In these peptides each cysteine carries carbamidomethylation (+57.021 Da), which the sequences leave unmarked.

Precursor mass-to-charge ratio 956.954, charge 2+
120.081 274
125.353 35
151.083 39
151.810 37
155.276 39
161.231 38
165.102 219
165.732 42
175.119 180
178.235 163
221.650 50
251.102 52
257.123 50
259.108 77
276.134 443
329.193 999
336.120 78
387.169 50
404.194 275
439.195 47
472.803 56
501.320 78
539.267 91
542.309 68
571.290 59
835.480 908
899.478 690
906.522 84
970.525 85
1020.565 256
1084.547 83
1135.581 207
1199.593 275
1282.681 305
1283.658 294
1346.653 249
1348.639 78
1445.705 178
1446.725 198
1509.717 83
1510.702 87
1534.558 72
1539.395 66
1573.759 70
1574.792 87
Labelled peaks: 175.119 y1, 329.193 y3, 542.309 y5, 899.478 y8, 970.525 y9, 1084.547 y10, 1199.593 y11, 1346.653 y12, 1509.717 y13, 276.134 b2, 404.194 b3, 835.480 y8-CH4SO, 906.522 y9-CH4SO, 1020.565 y10-CH4SO, 1135.581 y11-CH4SO, 259.108 b2-NH3, 387.169 b3-NH3, 257.123 int QQ, 439.195 int QYF, 571.290 int PLM[Oxidation]NV, 120.081 F immonium
Proposed peptide: FQQYFDNAPLM[Oxidation]NVPGR
How sure: 0.99
Molecular formula: C86H125N23O25S
Share of listed intensity explained: 69%
Cleavages seen: 10 of 15
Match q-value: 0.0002
Observed mass: 1911.893 Da

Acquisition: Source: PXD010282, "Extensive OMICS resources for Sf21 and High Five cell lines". Species in the dataset: Spodoptera frugiperda and Trichoplusia ni. Recorded for this sample: strain: High Five; material: cells; extract: tryptic peptides, high pH reversed-phase prefractionated; method: MaxQuant Andromeda peak list, HCD FTMS. Proteins were proteolysed with trypsin. Peaks come from MaxQuant's processed lists, in which most multiply charged fragments are given as 1+.